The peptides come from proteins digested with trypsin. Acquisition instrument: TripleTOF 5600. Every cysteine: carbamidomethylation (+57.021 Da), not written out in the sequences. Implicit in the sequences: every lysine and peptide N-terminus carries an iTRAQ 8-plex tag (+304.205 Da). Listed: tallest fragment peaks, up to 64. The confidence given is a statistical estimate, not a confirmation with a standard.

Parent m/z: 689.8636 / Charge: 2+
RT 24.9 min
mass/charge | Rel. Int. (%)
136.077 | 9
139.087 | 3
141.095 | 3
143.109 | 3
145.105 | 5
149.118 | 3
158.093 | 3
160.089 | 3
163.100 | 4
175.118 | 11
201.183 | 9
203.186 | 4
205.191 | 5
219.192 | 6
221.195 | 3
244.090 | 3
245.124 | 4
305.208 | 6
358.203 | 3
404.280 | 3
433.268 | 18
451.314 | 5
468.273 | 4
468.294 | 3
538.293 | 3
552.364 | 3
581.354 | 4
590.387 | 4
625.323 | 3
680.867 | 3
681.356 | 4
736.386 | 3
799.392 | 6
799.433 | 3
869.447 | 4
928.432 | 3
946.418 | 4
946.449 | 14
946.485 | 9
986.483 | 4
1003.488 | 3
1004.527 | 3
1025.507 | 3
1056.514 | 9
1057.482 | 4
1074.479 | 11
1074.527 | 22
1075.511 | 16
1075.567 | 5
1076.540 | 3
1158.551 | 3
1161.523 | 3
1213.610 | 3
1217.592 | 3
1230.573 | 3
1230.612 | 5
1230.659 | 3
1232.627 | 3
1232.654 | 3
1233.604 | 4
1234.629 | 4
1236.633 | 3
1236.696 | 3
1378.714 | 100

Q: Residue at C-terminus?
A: Arginine, symbol R.

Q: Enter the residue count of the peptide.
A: 9 amino acid residues.

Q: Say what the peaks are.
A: y1 +R 175.118 | y4 +YLS 538.293 | y5 +S 625.323 | y7 +SS 799.392 | y8 +F 946.449 | b1 +Q 433.268 | y1-NH3 158.093 | y2-NH3 245.124 | y3-NH3 358.203 | y8-H2O 928.432 | b4-H2O 736.386 | b6-H2O 986.483 | parent-H2O++ 680.867 | parent-NH3++ 681.356 | parent 1378.714 | imm(Y) 136.077 | cleaved tag 305.208

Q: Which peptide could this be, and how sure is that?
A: QFSSSYLSR
Estimated confidence: almost certain, 99%
Not ruled out: nothing close